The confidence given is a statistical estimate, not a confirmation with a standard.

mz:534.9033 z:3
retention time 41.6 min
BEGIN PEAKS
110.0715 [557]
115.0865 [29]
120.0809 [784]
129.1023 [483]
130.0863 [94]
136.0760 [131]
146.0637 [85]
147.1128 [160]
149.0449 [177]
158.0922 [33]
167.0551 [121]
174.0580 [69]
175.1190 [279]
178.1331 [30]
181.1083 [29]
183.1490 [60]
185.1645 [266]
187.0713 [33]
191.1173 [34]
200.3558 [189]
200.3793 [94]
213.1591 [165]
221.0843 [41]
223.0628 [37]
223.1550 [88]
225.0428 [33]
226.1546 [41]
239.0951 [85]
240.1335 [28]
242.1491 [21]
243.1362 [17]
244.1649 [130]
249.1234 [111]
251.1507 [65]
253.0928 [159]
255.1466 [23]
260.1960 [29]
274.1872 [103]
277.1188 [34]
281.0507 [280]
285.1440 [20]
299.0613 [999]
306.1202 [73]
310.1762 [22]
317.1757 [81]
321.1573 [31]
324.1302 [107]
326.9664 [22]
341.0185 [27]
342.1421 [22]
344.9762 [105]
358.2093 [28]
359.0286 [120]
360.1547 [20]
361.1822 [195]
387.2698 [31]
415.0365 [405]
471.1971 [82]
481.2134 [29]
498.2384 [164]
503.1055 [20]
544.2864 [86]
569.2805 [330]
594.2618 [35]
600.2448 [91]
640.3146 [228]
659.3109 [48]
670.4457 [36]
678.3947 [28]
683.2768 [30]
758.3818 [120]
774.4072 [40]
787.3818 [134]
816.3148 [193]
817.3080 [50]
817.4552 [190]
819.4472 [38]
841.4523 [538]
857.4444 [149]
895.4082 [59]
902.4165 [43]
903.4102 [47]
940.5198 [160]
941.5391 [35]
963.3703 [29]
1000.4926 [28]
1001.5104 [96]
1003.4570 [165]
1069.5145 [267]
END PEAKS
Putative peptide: HDAFETDFAAHGER
Certainty: 0.99
Molecular formula: C69H95N21O24
Calculated mass: 1601.6859 Da
Precursor error: +1.4 ppm
Explained intensity: 33%
Protein match: Spectrin alpha chain isoform X1 (551291, A0A7M7IGA1)
Location: 1878-1891
Taxon: Apis mellifera
Neutral mass: 1601.688 Da
Stretches of unproven order: H1-D2, G12-E13
Explained peaks: 110.0715 [immonium H], 120.0809 [immonium F], 158.0922 [y1-NH3], 175.1190 [y1], 253.0928 [b2], 285.1440 [y5^2], 306.1202 [b3-H2O], 324.1302 [b3], 342.1421 [b6-H2O^2], 361.1822 [y3], 471.1971 [b4], 481.2134 [y4-NH3], 498.2384 [y4], 569.2805 [y5], 600.2448 [b5], 640.3146 [y6], 683.2768 [b6-H2O], 787.3818 [y7], 816.3148 [b7], 902.4165 [y8], 1003.4570 [y9]

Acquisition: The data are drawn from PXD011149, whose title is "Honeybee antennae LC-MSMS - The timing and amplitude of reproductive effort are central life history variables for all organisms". Sample from Apis mellifera. Digest: trypsin. The spectra were recorded on Q Exactive.